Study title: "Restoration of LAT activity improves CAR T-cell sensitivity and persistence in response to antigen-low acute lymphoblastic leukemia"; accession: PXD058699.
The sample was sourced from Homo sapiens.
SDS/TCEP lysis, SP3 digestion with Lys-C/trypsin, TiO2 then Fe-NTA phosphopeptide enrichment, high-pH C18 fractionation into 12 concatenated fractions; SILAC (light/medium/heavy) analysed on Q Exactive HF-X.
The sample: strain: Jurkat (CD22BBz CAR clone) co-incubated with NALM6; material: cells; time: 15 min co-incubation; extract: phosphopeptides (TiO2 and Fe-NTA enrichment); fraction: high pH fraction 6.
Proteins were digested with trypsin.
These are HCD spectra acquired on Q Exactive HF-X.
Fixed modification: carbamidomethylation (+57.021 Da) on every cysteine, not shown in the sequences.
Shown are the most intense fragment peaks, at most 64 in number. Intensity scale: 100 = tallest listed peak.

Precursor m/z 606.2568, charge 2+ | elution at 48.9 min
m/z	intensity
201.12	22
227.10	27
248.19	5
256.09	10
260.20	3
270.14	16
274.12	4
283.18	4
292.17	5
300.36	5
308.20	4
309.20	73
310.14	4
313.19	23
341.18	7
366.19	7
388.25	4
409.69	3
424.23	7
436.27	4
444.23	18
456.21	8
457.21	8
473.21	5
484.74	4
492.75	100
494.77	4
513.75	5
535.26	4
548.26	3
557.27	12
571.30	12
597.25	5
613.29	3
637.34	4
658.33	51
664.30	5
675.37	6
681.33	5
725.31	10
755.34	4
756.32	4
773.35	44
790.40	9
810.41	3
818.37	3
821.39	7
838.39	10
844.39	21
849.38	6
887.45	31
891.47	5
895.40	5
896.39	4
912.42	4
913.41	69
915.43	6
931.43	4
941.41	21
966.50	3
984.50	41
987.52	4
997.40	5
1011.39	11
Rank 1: SIS(ph)ADSFDQR(+6)
Match confidence: secure
Modifications: phosphorylation on S3 and a heavy SILAC label on R10; Monoisotopic mass: 1210.4963 Da; Share of listed intensity explained: 46%; Bonds covered: 7 of 9; Source protein: B-cell CLL/lymphoma 9 protein (BCL9, O00512); Protein's organism: Homo sapiens; Neutral mass: 1210.499 Da; Order not shown by the fragments: S1-I2, Q9-R10
Peak identities:
309.20 y_2+
424.23 y_3+
571.30 y_4+
658.33 y_5+
773.35 y_6+
844.39 y_7+
1011.39 y_8+
201.12 b_2+
292.17 y_2-NH3+
755.34 y_6-H2O+
756.32 y_6-NH3+
913.41 y_8-H3PO4+
457.21 y_8-H3PO4++
513.75 y_9-H3PO4++
270.14 b_3-H3PO4+
341.18 b_4-H3PO4+
456.21 b_5-H3PO4+
557.27 parent-H3PO4++
597.25 parent-H2O++